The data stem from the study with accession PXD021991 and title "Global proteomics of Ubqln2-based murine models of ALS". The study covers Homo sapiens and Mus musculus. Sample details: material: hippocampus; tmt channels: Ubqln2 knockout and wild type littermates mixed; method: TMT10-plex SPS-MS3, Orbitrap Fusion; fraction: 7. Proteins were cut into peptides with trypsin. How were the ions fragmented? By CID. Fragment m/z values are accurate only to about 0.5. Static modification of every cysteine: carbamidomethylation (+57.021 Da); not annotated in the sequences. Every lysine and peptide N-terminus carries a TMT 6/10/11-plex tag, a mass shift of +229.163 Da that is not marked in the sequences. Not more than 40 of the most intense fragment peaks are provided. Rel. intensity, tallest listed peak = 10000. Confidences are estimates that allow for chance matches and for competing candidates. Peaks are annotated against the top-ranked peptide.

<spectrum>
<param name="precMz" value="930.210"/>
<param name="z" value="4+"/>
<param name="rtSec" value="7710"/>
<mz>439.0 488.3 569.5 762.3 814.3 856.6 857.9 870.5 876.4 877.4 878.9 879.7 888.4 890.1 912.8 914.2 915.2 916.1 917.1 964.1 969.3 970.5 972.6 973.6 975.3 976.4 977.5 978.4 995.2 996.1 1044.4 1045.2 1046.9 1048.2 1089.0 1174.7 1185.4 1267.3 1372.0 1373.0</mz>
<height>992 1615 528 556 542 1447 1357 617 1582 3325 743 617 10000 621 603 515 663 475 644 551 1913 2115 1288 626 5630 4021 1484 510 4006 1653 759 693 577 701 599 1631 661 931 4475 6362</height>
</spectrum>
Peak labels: {"439.0": "b6++", "488.3": "b7++ or y2-NH3", "762.3": "y4", "856.6": "b15-H2O++", "876.4": "b6", "888.4": "y13++", "972.6": "b17++", "975.3": "b7", "976.4": "b7 iso1", "995.2": "y15++", "1185.4": "b9", "1267.3": "y21++", "1372.0": "y23++"}
Suggested sequence: SSMQNVVPIGEGDSVDVPQDSESQLQEQEK, probability 0.90
Modified residues: only the fixed ones; Molecular formula: C149[13C]8H255N39[15N]2O60S; Calculated monoisotopic mass: 3716.8093 Da; Matched intensity: 54%; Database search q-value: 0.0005; Measured neutral mass: 3716.811 Da